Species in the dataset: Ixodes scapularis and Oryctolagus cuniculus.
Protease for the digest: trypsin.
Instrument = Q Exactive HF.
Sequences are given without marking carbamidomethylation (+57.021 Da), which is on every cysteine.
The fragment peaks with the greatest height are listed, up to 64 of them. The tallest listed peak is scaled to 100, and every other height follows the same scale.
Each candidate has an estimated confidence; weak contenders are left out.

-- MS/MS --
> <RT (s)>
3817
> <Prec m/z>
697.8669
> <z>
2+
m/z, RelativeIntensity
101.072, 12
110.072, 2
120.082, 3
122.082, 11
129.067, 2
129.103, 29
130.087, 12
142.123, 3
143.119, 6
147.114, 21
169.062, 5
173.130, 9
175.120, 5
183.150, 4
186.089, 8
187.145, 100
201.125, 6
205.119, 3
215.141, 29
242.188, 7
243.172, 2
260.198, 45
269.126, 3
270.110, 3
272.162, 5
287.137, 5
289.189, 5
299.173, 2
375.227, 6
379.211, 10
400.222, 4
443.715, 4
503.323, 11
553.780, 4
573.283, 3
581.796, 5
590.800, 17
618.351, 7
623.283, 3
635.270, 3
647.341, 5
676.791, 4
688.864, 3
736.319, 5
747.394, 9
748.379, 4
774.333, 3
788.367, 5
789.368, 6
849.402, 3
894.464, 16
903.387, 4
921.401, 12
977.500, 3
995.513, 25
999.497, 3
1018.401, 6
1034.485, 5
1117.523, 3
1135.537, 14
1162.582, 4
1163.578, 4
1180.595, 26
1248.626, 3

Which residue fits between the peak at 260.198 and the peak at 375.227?
The gap is 115.029, which matches aspartate (D), residue mass 115.027.

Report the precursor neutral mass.
1393.719 Da, the result of (m/z minus 1.00728) times 2.

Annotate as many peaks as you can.
101.072 Imm-Q; 120.082 Imm-F; 129.103 y1-H2O; 130.087 y1-NH3; 147.114 y1; 186.089 GQ internal; 187.145 a2; 215.141 b2; 242.188 y2-H2O; 243.172 y2-NH3; 260.198 y2; 269.126 GQT-H2O internal; 272.162 b3; 287.137 GQT internal; 299.173 LGQ internal; 375.227 y3; 400.222 b4; 503.323 y4; 553.780 y9-NH3++; 581.796 y10-H2O++; 590.800 y10++; 618.351 y5; 647.341 y11++; 688.864 prec-H2O++; 747.394 y6; 894.464 y7; 977.500 y8-H2O; 995.513 y8; 1117.523 b10-H2O; 1135.537 b10; 1162.582 y10-H2O; 1163.578 y10-H2O iso1; 1180.595 y10; 1248.626 b11

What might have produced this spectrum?
TLGQTFEDKDLK (confidence 0.99)

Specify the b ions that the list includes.
b2, b3, b4, b10 and b11.

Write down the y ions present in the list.
y1, y2, y3, y4, y5, y6, y7, y8, y10 and y11.